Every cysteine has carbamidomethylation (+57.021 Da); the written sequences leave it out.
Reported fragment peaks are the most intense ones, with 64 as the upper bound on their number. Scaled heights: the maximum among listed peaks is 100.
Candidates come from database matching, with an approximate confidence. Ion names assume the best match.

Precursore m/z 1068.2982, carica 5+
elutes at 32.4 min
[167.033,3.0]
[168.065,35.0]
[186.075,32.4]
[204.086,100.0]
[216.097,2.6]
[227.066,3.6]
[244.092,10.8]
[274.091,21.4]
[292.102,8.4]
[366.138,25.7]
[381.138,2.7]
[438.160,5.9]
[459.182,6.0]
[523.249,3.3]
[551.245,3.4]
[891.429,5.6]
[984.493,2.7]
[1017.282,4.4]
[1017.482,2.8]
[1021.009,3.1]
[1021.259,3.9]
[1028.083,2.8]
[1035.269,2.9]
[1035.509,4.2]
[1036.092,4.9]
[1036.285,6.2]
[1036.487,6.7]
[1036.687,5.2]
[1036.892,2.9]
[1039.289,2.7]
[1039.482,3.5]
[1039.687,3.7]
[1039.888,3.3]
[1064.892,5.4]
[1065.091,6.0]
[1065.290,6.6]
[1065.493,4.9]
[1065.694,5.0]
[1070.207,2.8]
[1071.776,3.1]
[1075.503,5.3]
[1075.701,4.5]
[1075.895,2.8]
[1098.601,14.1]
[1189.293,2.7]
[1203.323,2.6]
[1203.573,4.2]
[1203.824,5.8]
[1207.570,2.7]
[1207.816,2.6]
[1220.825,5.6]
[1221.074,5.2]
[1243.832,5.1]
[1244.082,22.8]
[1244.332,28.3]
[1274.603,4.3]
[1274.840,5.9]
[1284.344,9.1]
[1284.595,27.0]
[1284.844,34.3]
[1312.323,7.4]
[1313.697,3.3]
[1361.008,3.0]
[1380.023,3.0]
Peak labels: -
Proposed sequence: unknown
Precursor neutral mass: 5336.455 Da

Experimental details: Peptides were generated by digestion with trypsin. Fragmented using HCD.